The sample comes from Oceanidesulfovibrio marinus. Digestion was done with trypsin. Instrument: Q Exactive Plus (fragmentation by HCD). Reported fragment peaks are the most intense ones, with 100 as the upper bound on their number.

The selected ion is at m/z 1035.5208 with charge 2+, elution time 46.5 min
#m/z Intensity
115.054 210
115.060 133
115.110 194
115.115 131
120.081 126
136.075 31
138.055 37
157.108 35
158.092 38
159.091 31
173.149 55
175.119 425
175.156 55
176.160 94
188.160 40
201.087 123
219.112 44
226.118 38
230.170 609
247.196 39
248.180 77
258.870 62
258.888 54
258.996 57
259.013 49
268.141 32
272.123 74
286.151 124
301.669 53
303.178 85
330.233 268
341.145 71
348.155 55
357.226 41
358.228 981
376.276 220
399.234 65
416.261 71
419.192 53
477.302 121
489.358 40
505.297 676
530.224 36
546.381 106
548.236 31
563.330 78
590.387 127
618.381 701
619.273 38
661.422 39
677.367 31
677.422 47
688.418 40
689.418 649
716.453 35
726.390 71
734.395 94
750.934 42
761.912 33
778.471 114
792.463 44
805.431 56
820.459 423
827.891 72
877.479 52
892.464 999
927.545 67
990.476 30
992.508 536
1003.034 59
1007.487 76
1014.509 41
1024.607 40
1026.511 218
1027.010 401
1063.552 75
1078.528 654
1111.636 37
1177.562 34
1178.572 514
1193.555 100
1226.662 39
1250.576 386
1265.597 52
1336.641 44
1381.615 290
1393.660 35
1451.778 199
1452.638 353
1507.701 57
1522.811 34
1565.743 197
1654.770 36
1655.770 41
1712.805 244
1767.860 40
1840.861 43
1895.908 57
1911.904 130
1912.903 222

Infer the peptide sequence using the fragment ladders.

For precursor m/z 1035.5208 and charge 2+: neutral mass 2069.027 Da.

Stepping through the y ions from the C-terminus, beginning from water plus a proton (19.018):
y1 175.119: +156.101 = R
y2 303.178: +128.059 = Q
y3 416.261: +113.083 = L/I
y4 563.330: +147.069 = F
y5 677.367: +114.037 = N
y6 734.395: +57.028 = G
y7 805.431: +71.036 = A
y8 892.464: +87.033 = S
y9 1007.487: +115.023 = D
y10 1078.528: +71.041 = A
y11 1193.555: +115.027 = D
y12 1250.576: +57.021 = G
y13 1381.615: +131.039 = M
y15 1565.743: +184.128 = a gap that fits A + L/I (order open)
y16 1712.805: +147.062 = F
Step from the last y ion to MH+: 357.23 = Q with the terminal +229.16

b ladder from the N-terminus, baseline proton = 1.007:
b1 358.228: +357.221 = Q with the terminal +229.16
b2 505.297: +147.069 = F
b3 618.381: +113.084 = L/I
b4 689.418: +71.037 = A
b5 820.459: +131.041 = M
b6 877.479: +57.020 = G
b7 992.508: +115.029 = D
b8 1063.552: +71.044 = A
b9 1178.572: +115.020 = D
b10 1265.597: +87.025 = S
b11 1336.641: +71.044 = A
b12 1393.660: +57.019 = G
b13 1507.701: +114.041 = N
b14 1654.770: +147.069 = F
b15 1767.860: +113.090 = L/I
b16 1895.908: +128.048 = Q
Remainder from the last b ion to MH+ minus water: 156.12 = R

[TMT6plex]-QFLAMGDADSAGNFLQR matches; calculated mass 2069.020 Da. These steps cannot tell L from I.

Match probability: 99%
Fragment assignments: 175.12 y1, 303.18 y2, 416.26 y3, 563.33 y4, 677.37 y5, 734.40 y6, 805.43 y7, 892.46 y8, 1007.49 y9, 1078.53 y10, 1193.56 y11, 1250.58 y12, 1381.62 y13, 1565.74 y15, 1712.81 y16, 358.23 b1, 505.30 b2, 618.38 b3, 689.42 b4, 820.46 b5, 877.48 b6, 992.51 b7, 1063.55 b8, 1178.57 b9, 1265.60 b10, 1336.64 b11, 1393.66 b12, 1507.70 b13, 1654.77 b14, 1767.86 b15, 1895.91 b16, 157.11 y1-H2O, 158.09 y1-NH3, 286.15 y2-NH3, 399.23 y3-NH3, 330.23 a1, 477.30 a2, 590.39 a3, 661.42 a4, 792.46 a5, 1026.51 prec-H2O++, 1027.01 prec-NH3++, 120.08 immonium F, 230.17 whole tag, 1655.77 b14 M+1